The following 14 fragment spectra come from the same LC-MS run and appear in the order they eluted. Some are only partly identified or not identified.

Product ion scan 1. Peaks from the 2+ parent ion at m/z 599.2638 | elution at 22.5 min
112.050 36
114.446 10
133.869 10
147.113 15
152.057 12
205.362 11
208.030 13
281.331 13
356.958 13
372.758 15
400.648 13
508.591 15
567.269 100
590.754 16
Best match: no confident match

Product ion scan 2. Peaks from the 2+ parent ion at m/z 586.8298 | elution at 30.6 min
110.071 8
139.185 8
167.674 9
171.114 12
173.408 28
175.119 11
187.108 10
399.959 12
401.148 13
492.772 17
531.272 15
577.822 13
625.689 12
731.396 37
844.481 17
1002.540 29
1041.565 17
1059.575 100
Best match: LGGTLQ[+0.9840]NDILK
How sure: low
Close rivals: IGGTIQ[+0.9840]NDILK [very low]; IGGTIQN[+0.9840]DILK [very low]
Fragment annotation, taking the likeliest candidate: 731.396 y_6, 844.481 y_7, 1002.540 y_9, 1059.575 y_10, 171.114 b_2, 492.772 y_9-H2O^2+, 1041.565 y_10-H2O, 577.822 parent-H2O^2+

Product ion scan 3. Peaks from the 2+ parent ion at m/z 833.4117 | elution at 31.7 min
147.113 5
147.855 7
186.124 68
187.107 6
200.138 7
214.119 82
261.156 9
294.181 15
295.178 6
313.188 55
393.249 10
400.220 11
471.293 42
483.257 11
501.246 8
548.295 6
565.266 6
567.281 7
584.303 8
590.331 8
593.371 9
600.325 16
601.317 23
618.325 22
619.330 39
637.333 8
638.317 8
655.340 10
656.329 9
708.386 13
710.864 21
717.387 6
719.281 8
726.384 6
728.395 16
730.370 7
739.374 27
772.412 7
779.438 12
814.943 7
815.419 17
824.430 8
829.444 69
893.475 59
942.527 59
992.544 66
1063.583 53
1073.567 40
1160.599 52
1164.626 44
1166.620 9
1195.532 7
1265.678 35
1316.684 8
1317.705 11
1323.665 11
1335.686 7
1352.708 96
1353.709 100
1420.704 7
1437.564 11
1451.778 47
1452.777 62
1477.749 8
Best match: STGPYSMITQQ[+0.9840]PLGGK
How sure: fairly high
Fragment annotation: 147.113 y_1, 261.156 y_3, 471.293 y_5, 728.395 y_7, 829.444 y_8, 942.527 y_9, 1073.567 y_10, 1160.599 y_11, 1323.665 y_12, 1420.704 y_13, 710.864 y_13^2+, 1477.749 y_14, 739.374 y_14^2+, 1195.532 b_11, 186.124 y_2-H2O, 187.107 y_2-NH3, 730.370 y_14-H2O^2+

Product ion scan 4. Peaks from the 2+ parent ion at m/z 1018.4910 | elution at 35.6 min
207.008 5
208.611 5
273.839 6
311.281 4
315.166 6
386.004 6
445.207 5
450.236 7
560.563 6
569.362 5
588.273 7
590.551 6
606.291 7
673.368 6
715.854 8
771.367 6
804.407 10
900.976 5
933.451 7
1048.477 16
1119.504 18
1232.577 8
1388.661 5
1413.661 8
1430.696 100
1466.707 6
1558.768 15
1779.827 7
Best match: SAVGYQPTLADEMGALQER
How sure: fairly high
Fragment annotation: 673.368 y_6, 804.407 y_7, 933.451 y_8, 1048.477 y_9, 1119.504 y_10, 1430.696 y_13, 715.854 y_13^2+, 1558.768 y_14, 315.166 b_4, 606.291 b_6, 1232.577 b_12, 1413.661 y_13-NH3, 771.367 y_14-NH3^2+, 588.273 b_6-H2O

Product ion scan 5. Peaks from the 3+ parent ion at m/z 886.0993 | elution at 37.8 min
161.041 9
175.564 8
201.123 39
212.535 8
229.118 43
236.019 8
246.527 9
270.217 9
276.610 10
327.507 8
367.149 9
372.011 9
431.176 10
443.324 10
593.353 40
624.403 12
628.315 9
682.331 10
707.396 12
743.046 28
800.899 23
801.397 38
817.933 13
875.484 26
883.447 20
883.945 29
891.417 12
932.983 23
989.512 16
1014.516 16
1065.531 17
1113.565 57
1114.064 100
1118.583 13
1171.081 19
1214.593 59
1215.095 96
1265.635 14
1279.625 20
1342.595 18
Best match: VESDPTYVMLQQFENPANPAIHR
How sure: high
Fragment annotation: 593.353 y_5, 707.396 y_6, 875.484 y_8, 989.512 y_9, 1118.583 y_10, 1265.635 y_11, 817.933 y_14^2+, 883.447 y_15^2+, 932.983 y_16^2+, 1014.516 y_17^2+, 1113.565 y_19^2+, 1171.081 y_20^2+, 1214.593 y_21^2+, 229.118 b_2, 431.176 b_4, 891.417 b_8, 201.123 a_2, 883.945 y_15^2+ 13C, 1114.064 y_19^2+ 13C, 1215.095 y_21^2+ 13C

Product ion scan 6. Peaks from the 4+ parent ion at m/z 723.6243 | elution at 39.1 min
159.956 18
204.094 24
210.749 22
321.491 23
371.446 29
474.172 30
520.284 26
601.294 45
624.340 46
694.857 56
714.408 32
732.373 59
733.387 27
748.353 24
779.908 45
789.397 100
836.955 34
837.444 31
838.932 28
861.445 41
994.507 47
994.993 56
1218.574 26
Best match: RGC[+57.0215]TGKPFSAIVNIGIGGSDLGPEMVTR at M+2
How sure: low
Fragment annotation: 732.373 y_6, 789.397 y_7, 1218.574 y_12, 694.857 b_13^2+, 779.908 b_15^2+, 520.284 b_15^3+, 994.507 b_20^2+

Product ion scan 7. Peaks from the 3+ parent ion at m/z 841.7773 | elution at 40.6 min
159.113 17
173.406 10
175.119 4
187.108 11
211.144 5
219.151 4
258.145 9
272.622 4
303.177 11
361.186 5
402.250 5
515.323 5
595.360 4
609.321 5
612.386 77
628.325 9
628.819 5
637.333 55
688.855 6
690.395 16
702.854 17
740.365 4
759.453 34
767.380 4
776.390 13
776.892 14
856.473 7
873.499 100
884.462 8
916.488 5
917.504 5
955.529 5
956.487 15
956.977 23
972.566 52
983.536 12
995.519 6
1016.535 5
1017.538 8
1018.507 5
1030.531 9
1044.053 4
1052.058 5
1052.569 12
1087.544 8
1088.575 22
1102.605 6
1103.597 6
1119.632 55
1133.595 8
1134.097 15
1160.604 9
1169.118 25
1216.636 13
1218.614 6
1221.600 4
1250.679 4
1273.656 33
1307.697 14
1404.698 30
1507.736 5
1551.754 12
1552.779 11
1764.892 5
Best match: SVAYLRPETAQGMFVNFPLVQR
How sure: high
Fragment annotation: 175.119 y_1, 303.177 y_2, 402.250 y_3, 612.386 y_5, 759.453 y_6, 873.499 y_7, 972.566 y_8, 1119.632 y_9, 1250.679 y_10, 1307.697 y_11, 995.519 y_17^2+, 1052.058 y_18^2+, 1133.595 y_19^2+, 1169.118 y_20^2+, 187.108 b_2, 258.145 b_3, 690.395 b_6, 916.488 b_8, 1017.538 b_9, 1088.575 b_10, 1216.636 b_11, 1273.656 b_12, 637.333 b_12^2+, 1404.698 b_13, 702.854 b_13^2+, 1551.754 b_14, 776.390 b_14^2+, 1764.892 b_16, 956.487 b_17^2+, 595.360 y_5-NH3, 856.473 y_7-NH3, 955.529 y_8-NH3, 1102.605 y_9-NH3, 1160.604 y_20-NH3^2+, 628.325 b_12-H2O^2+, 628.819 b_12-NH3^2+, 767.380 b_14-H2O^2+, 159.113 a_2, 211.144 internal-PL, 361.186 internal-FVN, 776.892 b_14^2+ 13C, 1134.097 y_19^2+ 13C

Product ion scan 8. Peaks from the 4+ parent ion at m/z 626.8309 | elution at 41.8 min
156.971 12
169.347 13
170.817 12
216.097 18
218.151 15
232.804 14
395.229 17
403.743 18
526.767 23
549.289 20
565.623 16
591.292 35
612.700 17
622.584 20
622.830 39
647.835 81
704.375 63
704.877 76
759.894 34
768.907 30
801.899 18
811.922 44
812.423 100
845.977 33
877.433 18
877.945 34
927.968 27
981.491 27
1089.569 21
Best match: PDKPLVTMSQLLEAGVHFGHQ[+0.9840]AK
How sure: medium
Fragment annotation: 218.151 y_2, 981.491 y_9, 526.767 y_10^2+, 591.292 y_11^2+, 647.835 y_12^2+, 704.375 y_13^2+, 811.922 y_15^2+, 877.433 y_16^2+, 927.968 y_17^2+, 549.289 b_10^2+, 759.894 y_14-NH3^2+, 216.097 internal-SQ, 704.877 y_13^2+ 13C

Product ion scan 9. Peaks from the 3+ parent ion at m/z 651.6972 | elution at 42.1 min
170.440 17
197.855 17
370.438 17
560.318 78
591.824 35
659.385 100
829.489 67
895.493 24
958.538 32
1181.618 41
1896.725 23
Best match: LALQGDPTVTQGIVSALNR
How sure: fairly high
Fragment annotation: 560.318 y_5, 659.385 y_6, 829.489 y_8, 895.493 b_9, 1181.618 b_12

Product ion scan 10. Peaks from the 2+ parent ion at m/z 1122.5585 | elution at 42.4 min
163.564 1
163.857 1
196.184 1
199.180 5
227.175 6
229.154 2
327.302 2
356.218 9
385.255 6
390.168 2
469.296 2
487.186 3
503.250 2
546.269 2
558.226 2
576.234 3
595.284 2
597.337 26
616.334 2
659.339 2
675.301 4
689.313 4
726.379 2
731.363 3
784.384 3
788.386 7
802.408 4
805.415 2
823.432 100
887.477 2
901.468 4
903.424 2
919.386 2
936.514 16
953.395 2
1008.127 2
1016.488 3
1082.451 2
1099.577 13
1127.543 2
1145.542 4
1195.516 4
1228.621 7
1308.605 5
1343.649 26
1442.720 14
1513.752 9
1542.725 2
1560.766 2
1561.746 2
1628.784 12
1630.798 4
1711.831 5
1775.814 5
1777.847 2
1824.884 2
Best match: IIELM[+15.9949]DAVDEYIPEPDRPL
How sure: high
Fragment annotation: 229.154 y_2, 385.255 y_3, 597.337 y_5, 726.379 y_6, 823.432 y_7, 936.514 y_8, 1099.577 y_9, 1228.621 y_10, 1343.649 y_11, 1442.720 y_12, 1513.752 y_13, 1628.784 y_14, 1775.814 y_15, 227.175 b_2, 356.218 b_3, 469.296 b_4, 616.334 b_5, 731.363 b_6, 802.408 b_7, 901.468 b_8, 1016.488 b_9, 1145.542 b_10, 1308.605 b_11, 805.415 y_7-H2O, 784.384 b_7-H2O, 1127.543 b_10-H2O, 199.180 a_2, 390.168 internal-ELM[+15.9949], 503.250 internal-IELM[+15.9949], 595.284 internal-PEPDR

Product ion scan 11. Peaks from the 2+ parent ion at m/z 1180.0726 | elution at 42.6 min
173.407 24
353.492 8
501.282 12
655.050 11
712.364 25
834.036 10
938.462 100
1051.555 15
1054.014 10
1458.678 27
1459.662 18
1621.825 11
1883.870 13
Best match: IIELM[+15.9949]DAVDEYIPEPDRPLD
How sure: low
Fragment annotation: 712.364 y_6, 938.462 y_8, 1051.555 y_9, 1458.678 y_12

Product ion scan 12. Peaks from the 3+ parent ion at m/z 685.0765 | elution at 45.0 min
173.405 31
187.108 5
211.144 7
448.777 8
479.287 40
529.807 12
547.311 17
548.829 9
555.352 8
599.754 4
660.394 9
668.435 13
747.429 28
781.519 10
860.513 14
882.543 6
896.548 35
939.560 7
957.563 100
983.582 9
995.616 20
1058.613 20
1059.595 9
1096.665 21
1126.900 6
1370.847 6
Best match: VKDVLLLDVTPLSLGIETK
How sure: high
Fragment annotation: 547.311 y_5, 660.394 y_6, 747.429 y_7, 860.513 y_8, 957.563 y_9, 479.287 y_9^2+, 1058.613 y_10, 529.807 y_10^2+, 555.352 b_5, 668.435 b_6, 781.519 b_7, 896.548 b_8, 448.777 b_8^2+, 995.616 b_9, 1096.665 b_10, 939.560 y_9-H2O, 211.144 b_2-NH3

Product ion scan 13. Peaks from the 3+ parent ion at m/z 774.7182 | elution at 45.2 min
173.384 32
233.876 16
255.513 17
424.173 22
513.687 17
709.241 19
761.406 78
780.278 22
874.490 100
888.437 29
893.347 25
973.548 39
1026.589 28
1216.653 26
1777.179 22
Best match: AMMQ[+0.9840]DMAILTGGQVISEEVGLK
How sure: medium
Fragment annotation: 761.406 y_7, 874.490 y_8, 973.548 y_9, 709.241 b_6, 780.278 b_7, 893.347 b_8

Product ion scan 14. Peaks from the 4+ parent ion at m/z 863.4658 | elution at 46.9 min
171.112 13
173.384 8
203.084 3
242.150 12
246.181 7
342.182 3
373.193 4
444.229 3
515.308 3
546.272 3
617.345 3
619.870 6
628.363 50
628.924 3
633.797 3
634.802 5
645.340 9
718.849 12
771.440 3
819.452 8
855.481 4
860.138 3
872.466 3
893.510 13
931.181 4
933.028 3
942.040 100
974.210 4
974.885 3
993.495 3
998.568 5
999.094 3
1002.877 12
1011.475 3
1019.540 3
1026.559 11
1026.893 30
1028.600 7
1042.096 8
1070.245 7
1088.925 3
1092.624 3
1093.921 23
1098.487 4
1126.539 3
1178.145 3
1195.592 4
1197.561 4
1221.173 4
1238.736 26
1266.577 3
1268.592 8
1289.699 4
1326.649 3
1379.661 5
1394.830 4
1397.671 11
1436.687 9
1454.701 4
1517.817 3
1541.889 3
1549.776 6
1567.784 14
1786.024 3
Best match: AVAMASELVHSGDVSLPPFFGVPLPIKDLTDVK at M+1
How sure: high
Fragment annotation: 246.181 y_2, 1028.600 y_9, 1238.736 y_11, 619.870 y_11^2+, 1394.830 y_13, 1541.889 y_14, 771.440 y_14^2+, 1786.024 y_16, 893.510 y_16^2+, 942.040 y_17^2+, 628.363 y_17^3+, 998.568 y_18^2+, 1042.096 y_19^2+, 1221.173 y_23^2+, 1289.699 y_24^2+, 860.138 y_24^3+, 1002.877 y_28^3+, 1026.559 y_29^3+, 1070.245 y_30^3+, 1093.921 y_31^3+, 171.112 b_2, 242.150 b_3, 373.193 b_4, 444.229 b_5, 872.466 b_9, 1268.592 b_13, 634.802 b_13^2+, 1454.701 b_15, 1567.784 b_16, 933.028 y_17-H2O^2+, 1436.687 b_15-H2O, 718.849 b_15-H2O^2+, 1549.776 b_16-H2O, 203.084 internal-AM, 342.182 internal-PPF, 546.272 internal-PPFFG, 645.340 internal-PPFFGV, 1026.893 y_29^3+ 13C

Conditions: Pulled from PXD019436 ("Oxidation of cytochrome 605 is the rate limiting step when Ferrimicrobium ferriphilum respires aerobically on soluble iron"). The sample under study is from Ferrimicrobium acidiphilum DSM 19497. Experimental condition: strain: DSM 19497; material: cells. Digestion was done with trypsin. The mass spectrometer used was Orbitrap Fusion, with HCD as the fragmentation method.